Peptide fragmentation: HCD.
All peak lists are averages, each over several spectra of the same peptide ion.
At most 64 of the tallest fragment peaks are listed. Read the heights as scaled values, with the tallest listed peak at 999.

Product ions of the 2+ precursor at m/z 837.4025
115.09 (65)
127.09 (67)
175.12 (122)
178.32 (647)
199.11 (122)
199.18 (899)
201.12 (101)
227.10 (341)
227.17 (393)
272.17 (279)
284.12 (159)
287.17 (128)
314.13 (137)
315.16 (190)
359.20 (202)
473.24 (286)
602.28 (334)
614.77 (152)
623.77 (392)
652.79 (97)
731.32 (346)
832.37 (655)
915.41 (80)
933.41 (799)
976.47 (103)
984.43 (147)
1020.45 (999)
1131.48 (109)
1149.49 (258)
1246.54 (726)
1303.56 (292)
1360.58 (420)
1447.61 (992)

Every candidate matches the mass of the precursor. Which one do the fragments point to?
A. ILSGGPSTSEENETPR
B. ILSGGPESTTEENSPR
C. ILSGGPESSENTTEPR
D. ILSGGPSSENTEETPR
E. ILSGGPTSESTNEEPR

B, namely ILSGGPESTTEENSPR.

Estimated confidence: very high
Peak assignments: 175.12 is y1, 199.11 is internal PE-CO, 199.18 is a2, 201.12 is internal LS, 227.10 is internal PE, 227.17 is b2, 272.17 is y2, 284.12 is internal GPE, 314.13 is internal PES, 315.16 is internal LSGG, 359.20 is y3, 473.24 is y4, 602.28 is y5, 614.77 is y11-H2O^2, 623.77 is y11^2, 731.32 is y6, 832.37 is y7, 915.41 is y8-H2O, 933.41 is y8, 1020.45 is y9, 1131.48 is y10-H2O, 1149.49 is y10, 1246.54 is y11, 1303.56 is y12, 1360.58 is y13, 1447.61 is y14